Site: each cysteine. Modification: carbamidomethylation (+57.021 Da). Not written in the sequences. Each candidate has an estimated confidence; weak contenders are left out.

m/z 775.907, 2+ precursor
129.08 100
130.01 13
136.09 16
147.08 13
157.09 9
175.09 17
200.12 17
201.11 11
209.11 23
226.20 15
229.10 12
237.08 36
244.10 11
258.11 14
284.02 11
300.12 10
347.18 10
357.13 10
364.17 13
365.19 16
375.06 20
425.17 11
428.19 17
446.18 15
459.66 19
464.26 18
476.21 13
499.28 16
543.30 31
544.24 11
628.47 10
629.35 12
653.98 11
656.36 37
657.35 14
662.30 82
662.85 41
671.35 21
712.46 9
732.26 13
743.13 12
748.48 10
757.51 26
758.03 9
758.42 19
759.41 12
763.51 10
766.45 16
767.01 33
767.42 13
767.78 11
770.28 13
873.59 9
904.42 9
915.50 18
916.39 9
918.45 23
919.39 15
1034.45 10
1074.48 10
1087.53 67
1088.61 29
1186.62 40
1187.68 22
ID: KVHVGDEDFVHLR (confident, 99%)
Molecular formula: C69H107N21O20
Monoisotopic mass: 1549.8001 Da
Matched intensity: 34%
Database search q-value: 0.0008
From protein: Cystatin-B (CSTB, P04080)
Organism: Homo sapiens
Specificity: one end was not made by the enzyme
Labelled peaks: {"y1": 175.09, "y3": 425.17, "y5": 671.35, "y7": 915.50, "y9": 1087.53, "y10": 1186.62, "y11^2+": 662.30, "b3": 365.19, "b4": 464.26, "y1-18": 157.09, "b3-18": 347.18, "a2": 200.12, "p-18^2+": 767.01, "y7 isotope": 916.39, "y9 isotope": 1088.61, "y10 isotope": 1187.68}

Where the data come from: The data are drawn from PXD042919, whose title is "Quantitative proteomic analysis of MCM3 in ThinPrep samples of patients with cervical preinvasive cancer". Sample source (organism): Homo sapiens. The protease here was trypsin. The fragment scans are low resolution (about ±0.5 m/z).